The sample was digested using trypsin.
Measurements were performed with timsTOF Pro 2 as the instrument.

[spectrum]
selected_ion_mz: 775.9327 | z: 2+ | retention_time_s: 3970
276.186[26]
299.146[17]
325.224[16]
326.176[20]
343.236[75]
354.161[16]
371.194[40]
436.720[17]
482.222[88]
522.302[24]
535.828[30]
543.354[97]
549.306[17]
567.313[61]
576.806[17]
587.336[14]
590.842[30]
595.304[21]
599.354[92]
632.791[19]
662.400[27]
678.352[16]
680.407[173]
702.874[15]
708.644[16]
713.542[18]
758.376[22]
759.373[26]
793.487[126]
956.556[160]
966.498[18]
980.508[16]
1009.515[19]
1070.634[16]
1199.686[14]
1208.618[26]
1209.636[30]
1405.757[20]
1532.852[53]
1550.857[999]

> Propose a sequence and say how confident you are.
(pyro)-QIEQIYLHSLPVK (99%)

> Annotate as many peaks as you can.
y3-H2O: 325.224
a3: 326.176
y3: 343.236
b3: 354.161
IEQ internal: 371.194
b4: 482.222
y5: 543.354
a5: 567.313
y10-NH3 2+: 590.842
b5: 595.304
y10 2+: 599.354
y6-H2O: 662.400
y6: 680.407
b12 2+: 702.874
b6: 758.376
y7: 793.487
y8: 956.556
b10: 1208.618
p: 1550.857

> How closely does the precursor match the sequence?
Calc. m/z 775.9325, error +0.3 ppm.

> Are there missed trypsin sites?
No site was missed.

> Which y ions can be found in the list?
y3, y5, y6, y7, y8 and y10.